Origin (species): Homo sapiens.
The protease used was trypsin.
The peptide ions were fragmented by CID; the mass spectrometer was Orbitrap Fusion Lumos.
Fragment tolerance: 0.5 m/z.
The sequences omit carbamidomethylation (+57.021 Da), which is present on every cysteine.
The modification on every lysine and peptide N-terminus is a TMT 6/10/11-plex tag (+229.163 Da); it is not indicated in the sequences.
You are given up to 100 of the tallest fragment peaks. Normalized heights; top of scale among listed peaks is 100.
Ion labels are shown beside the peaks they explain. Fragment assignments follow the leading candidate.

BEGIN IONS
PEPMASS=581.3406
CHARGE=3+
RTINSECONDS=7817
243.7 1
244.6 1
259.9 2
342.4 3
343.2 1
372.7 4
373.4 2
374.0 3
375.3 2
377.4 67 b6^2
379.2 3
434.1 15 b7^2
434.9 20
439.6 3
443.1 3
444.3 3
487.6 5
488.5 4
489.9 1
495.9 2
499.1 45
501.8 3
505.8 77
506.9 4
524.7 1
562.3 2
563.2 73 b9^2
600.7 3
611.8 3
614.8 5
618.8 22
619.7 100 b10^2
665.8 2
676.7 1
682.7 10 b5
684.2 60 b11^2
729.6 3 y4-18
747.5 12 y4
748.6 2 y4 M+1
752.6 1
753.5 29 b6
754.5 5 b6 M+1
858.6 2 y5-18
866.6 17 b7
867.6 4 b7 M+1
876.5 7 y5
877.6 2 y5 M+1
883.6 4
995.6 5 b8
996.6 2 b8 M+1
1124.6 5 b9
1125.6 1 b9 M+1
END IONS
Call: VNPAAALEELEK
Probability: 99%
Modified residues: only the fixed ones; Calculated mass: 1741.0027 Da; Precursor error: -1.6 ppm; Intensity explained: 64%; Backbone bonds with an ion: 7 of 11; Source protein: U3 small nucleolar RNA-associated protein 14 homolog A (UTP14A, Q9BVJ6); Organism: Homo sapiens; Neutral mass: 1741.000 Da; Stretches of unproven order: V1-A5